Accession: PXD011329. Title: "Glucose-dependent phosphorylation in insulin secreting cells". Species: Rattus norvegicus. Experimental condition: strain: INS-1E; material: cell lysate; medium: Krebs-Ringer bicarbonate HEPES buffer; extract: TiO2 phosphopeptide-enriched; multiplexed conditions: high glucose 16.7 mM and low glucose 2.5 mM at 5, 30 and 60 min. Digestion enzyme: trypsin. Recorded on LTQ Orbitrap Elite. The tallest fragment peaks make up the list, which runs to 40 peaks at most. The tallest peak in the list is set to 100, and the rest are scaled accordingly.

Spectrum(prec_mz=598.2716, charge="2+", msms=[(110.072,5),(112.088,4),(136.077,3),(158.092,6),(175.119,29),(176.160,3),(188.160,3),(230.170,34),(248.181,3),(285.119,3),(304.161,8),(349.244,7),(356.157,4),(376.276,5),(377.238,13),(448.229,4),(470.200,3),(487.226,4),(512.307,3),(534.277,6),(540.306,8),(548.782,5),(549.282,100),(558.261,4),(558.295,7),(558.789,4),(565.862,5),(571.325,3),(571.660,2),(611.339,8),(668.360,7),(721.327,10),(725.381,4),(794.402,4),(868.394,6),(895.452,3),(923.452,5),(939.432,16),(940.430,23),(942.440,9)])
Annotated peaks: y1 at 175.119 | y2 at 304.161 | b1 at 377.238 | b2 at 540.306 | b3 at 611.339 | b4 at 668.360 | b5 at 725.381 | y1-NH3 at 158.092 | y5-H3PO4 at 487.226 | y6-H3PO4 at 558.261 | y7-H3PO4 at 721.327 | b6-H3PO4 at 794.402 | b7-H3PO4 at 923.452 | a1 at 349.244 | a2 at 512.307 | p-H3PO4++ at 549.282 | immonium R-NH3 at 112.088 | immonium Y at 136.077 | whole tag at 230.170
Assignment: (tmt)-FYAGGS(ph)ER (prob. 0.99)
Formula: C47[13C]4H76N12[15N]O18P; Theoretical neutral mass: 1194.5273 Da; Precursor error: +1.1 ppm; Explained intensity: 68%; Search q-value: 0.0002; Taxon: Rattus norvegicus